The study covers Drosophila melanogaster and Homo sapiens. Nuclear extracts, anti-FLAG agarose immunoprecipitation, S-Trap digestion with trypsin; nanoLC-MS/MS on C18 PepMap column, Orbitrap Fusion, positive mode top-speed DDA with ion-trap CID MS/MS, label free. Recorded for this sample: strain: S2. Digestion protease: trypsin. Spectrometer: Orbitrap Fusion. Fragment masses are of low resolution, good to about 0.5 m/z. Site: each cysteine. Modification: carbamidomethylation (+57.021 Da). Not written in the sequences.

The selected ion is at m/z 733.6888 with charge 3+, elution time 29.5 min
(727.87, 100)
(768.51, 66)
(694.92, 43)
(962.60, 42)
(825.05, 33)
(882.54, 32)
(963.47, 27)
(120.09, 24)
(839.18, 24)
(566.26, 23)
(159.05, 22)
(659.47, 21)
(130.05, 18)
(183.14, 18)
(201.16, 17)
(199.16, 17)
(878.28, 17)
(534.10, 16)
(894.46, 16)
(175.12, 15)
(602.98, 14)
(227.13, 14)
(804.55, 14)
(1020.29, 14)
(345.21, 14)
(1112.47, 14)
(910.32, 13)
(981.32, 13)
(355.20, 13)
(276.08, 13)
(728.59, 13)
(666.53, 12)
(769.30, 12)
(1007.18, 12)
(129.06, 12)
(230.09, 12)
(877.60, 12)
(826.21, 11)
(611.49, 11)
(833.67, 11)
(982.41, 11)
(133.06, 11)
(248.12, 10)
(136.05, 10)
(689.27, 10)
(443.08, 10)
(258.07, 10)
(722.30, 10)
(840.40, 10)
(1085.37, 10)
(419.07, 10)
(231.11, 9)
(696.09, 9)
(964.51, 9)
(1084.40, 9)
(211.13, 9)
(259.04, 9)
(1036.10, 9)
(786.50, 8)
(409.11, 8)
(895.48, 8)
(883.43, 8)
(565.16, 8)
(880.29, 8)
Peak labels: y1 (175.12); y7 (804.55); y9^3 (355.20); y11^2 (602.98); y12^2 (659.47); y13^2 (694.92); y14^2 (768.51); y15^2 (825.05); y17^2 (962.60); y18^2 (1036.10); b2 (276.08); b9^2 (534.10); y7-H2O (786.50); b7 or y16^2 (882.54); prec-H2O^3 (727.87); imm F (120.09)
Sequences that fit:
#1 QFCDLFALAAEEDTTVGRR	0.99
Elemental formula: C94H147N27O32S
Explained intensity: 43%
Bonds covered: 11 of 18
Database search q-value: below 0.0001
From protein: Integrator complex subunit 3 (IntS3, Q7PLS8)
Position in protein: 986-1004
Measured neutral mass: 2198.045 Da